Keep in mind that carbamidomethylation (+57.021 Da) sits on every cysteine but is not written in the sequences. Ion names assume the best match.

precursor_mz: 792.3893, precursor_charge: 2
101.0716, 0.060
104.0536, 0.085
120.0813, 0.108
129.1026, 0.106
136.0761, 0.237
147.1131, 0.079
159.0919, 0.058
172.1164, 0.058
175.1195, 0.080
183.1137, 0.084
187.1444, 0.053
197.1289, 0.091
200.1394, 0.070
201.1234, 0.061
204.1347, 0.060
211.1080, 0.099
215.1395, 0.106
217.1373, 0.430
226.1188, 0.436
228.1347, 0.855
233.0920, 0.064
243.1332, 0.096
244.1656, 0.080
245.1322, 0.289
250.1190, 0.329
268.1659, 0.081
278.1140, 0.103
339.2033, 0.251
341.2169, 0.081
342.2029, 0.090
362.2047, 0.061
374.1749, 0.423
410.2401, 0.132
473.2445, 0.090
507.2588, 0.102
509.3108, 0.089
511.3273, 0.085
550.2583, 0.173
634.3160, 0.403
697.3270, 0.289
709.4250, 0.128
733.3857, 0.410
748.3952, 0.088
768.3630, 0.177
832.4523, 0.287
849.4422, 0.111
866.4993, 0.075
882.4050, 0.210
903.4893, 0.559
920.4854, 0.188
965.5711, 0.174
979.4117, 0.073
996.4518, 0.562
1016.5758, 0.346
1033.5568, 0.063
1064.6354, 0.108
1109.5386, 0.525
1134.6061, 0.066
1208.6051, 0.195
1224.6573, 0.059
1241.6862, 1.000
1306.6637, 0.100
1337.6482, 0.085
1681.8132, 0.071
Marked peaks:
147.1131,y1 +K
507.2588,y4 +WSS
748.3952,y6 +LQ
849.4422,y7 +T
920.4854,y8 +A
1033.5568,y9 +L
1134.6061,y10 +T
1306.6637,y12 +GD
278.1140,b2 +NY
129.1026,y1-H2O
250.1190,a2
101.0716,Q immonium
136.0761,Y immonium
159.0919,W immonium
Putative peptide: NYGDTLATLQWSSK
Chance of being right: 0.90
Chemical formula: C70H106N18O24 | Intensity explained: 14% | From protein: Kinesin-like protein (Tb08.26A17.630, Q57XC6)

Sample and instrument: The biological material was derived from Trypanosoma brucei. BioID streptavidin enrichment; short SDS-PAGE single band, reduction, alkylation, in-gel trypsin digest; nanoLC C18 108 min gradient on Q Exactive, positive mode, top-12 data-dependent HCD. Sample details: material: cells; time: bloodstream form. Proteins were cut into peptides with trypsin. Data were collected on Q Exactive. Multiply charged fragments may be listed at their singly charged m/z, since the data were charge-deconvoluted.